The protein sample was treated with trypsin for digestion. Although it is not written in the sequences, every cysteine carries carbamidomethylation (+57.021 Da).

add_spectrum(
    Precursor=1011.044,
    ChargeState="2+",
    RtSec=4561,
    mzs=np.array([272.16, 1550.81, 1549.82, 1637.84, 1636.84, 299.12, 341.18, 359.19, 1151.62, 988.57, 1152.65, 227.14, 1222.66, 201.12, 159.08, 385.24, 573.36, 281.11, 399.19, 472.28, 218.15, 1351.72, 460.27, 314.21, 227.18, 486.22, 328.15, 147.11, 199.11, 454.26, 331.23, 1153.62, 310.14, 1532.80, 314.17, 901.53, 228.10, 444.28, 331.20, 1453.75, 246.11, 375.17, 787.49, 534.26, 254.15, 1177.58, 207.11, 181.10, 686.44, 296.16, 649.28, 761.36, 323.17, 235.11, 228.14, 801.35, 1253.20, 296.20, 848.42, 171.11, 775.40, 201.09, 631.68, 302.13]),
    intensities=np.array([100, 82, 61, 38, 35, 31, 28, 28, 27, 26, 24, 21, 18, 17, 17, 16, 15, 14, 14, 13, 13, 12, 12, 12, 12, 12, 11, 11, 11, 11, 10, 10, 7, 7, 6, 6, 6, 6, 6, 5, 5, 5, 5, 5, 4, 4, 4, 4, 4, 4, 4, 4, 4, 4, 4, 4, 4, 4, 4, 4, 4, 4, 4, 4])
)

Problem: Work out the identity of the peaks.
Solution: 147.11 (y1 +K), 218.15 (y2 +A), 331.23 (y3 +L), 460.27 (y4 +E), 573.36 (y5 +L), 686.44 (y6 +L), 787.49 (y7 +T), 901.53 (y8 +N), 988.57 (y9 +S), 1151.62 (y10 +Y), 1222.66 (y11 +A), 1351.72 (y12 +E), 1549.82 (y14 +PT), 775.40 (y14++), 1636.84 (y15 +S), 159.08 (b2 +SA), 272.16 (b3 +I), 385.24 (b4 +L), 472.28 (b5 +S), 201.12 (y2-NH3), 314.21 (y3-NH3), 254.15 (b3-H2O), 454.26 (b5-H2O), 444.28 (a5), 171.11 (internal PT-CO), 181.10 (internal PT-H2O), 199.11 (internal PT), 201.09 (internal EA), 207.11 (internal AY-CO), 227.18 (internal IL), 235.11 (internal AY), 296.16 (internal ELA-H2O), 302.13 (internal TEA), 310.14 (internal PTE-H2O), 314.17 (internal ELA), 328.15 (internal PTE), 399.19 (internal PTEA), 649.28 (internal PTEAYS), 1550.81 (y14 M+1), 1637.84 (y15 M+1)

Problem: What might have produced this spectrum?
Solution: SAILSPTEAYSNTLLELAK
Estimated probability: 99%

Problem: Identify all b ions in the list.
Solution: b2, b3, b4 and b5.